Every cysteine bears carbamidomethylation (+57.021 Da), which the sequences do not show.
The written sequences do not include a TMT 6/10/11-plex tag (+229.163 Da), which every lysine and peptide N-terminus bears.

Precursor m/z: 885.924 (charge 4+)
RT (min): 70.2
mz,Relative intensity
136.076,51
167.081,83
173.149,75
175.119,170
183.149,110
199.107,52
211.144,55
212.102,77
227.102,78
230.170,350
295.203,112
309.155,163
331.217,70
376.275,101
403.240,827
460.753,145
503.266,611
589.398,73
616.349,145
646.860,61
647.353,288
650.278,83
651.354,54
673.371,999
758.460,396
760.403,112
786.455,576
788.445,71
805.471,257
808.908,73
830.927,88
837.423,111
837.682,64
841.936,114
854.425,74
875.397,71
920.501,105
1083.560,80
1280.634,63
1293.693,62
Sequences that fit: {"TGDLGIPPNPEDRS[+79.9663]PS[+79.9663]PEPIYNSEGKR": 0.85}
PTMs: phosphorylation on S14 and phosphorylation on S16 | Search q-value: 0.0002 | Protein: Splicing factor 1 (SF1, Q15637) | Location: 67-93 | Protein's organism: Homo sapiens
Identified fragments: 673.371 = b5, 403.240 = y5^2+, 503.266 = b3, 786.455 = b6, 758.460 = a6, 230.170 = cleaved tag, 805.471 = y5, 175.119 = y1, 309.155 = int(PPN), 616.349 = b4, 295.203 = y3^2+, 183.149 = int(IP-CO), 830.927 = b14-H3PO4^2+, 650.278 = int(PPNPED), 227.102 = int(PE), 212.102 = int(PN), 589.398 = y3, 788.445 = y5-NH3, 331.217 = b1, 646.860 = y9^2+, 211.144 = int(IP), 199.107 = int(PE-CO), 136.076 = imm Y

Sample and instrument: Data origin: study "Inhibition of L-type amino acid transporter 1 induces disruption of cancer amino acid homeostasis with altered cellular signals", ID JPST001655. Organism(s): Homo sapiens. Experimental condition: material: biliary tract cancer cells; strain: KKU-100; time: 15 min; extract: Fe(III)-IMAC phosphopeptide enrichment. Digestion enzyme: trypsin. Run on Q Exactive.